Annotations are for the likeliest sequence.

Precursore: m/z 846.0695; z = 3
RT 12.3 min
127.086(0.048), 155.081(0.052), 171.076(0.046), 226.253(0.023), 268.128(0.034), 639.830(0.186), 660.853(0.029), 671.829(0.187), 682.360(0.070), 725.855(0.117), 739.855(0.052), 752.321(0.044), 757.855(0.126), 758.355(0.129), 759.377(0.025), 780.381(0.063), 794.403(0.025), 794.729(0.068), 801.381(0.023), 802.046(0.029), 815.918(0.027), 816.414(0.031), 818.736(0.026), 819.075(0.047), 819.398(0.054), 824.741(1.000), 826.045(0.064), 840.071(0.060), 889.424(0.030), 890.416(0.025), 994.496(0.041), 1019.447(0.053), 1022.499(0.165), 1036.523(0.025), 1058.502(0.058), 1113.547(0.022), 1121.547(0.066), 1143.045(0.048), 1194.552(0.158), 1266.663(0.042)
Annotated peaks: -
Leading candidate: no reliable match
Observed mass: 2535.187 Da

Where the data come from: Protease: trypsin. The experiment used Orbitrap Exploris 480 as its mass spectrometer.